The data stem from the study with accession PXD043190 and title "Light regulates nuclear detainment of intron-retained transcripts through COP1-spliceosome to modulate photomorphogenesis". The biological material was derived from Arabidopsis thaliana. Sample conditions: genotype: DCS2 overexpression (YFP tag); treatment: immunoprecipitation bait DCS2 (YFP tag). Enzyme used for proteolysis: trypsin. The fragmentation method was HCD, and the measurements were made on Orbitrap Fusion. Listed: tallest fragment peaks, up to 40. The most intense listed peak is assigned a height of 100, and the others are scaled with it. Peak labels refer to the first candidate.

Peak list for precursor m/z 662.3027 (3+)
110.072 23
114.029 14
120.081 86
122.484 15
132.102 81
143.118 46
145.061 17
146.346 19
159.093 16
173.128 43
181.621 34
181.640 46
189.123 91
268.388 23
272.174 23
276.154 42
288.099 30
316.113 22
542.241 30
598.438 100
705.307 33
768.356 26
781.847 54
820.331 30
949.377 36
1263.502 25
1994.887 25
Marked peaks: 110.072 [imm(H)]; 120.081 [imm(F)]; 132.102 [y1]; 145.061 [internal-SG]; 189.123 [y2]; 276.154 [y3]; 288.099 [b3-H2O]; 316.113 [internal-GEE]; 542.241 [b5]; 705.307 [b6]; 781.847 [b14++]; 820.331 [b7]; 949.377 [b8]
Peptide matches:
1. SSMVHYDEKGEEGLFSGL (good)
Modified residues: none
Formula: C86H129N21O31S
Calculated mass: 1983.8884 Da
Precursor error: -1.1 ppm
Bond coverage: 8 of 17
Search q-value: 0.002
Termini: one end was not made by the enzyme
Residues whose order the peaks leave open: S1-H5, K9-L14